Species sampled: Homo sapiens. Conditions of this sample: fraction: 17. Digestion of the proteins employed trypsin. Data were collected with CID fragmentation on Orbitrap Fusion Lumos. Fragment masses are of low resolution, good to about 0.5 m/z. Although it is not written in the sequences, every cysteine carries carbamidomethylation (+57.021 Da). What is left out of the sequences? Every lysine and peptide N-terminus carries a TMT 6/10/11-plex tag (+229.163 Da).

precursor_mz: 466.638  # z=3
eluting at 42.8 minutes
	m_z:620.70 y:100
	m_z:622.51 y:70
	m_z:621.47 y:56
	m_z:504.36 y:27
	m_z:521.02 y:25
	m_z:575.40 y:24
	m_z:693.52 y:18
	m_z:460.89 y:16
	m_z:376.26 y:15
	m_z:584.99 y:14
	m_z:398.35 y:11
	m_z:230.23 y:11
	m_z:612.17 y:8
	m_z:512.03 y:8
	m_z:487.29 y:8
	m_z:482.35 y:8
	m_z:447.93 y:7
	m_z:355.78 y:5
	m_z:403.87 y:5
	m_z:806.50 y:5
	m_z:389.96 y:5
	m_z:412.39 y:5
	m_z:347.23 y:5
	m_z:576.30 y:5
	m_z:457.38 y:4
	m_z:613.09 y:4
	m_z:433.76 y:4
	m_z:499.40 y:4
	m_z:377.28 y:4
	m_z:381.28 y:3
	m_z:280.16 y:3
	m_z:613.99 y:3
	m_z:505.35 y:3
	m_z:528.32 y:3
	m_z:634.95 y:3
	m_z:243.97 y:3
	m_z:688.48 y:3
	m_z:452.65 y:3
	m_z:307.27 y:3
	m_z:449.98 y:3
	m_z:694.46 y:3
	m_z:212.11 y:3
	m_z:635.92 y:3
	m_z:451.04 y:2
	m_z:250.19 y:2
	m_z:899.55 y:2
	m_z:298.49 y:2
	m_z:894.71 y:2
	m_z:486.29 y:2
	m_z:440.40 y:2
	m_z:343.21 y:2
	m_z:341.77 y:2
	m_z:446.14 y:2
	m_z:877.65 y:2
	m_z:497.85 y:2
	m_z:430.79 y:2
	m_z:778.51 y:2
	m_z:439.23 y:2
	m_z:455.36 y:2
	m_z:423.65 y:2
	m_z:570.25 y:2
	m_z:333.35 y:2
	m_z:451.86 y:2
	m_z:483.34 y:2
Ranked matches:
- IRPNIAQK (prob. 99%)
PTMs: only the fixed ones; Molecular formula: C57[13C]8H114N16[15N]2O15; Calculated monoisotopic mass: 1396.8920 Da; Intensity explained: 31%; Species: Homo sapiens; Observed mass: 1396.892 Da; Termini: one end was not made by the enzyme
Peak labels: b(1) (343.21), b(4)++ (355.78), y(1) (376.26), y(1) isotope (377.28), b(5)++ (412.39), b(6)++ (447.93), p-H2O+++ (460.89), b(2)-NH3 (482.35), b(2)-NH3 isotope (483.34), y(2)-NH3 (487.29), b(2) (499.40), y(2) (504.36), y(2) isotope (505.35), b(7)++ (512.03), y(7)++ (528.32), y(3) (575.40), y(3) isotope (576.30), y(4) (688.48), b(4)-NH3 (693.52), b(4)-NH3 isotope (694.46), b(6) (894.71), y(6) (899.55)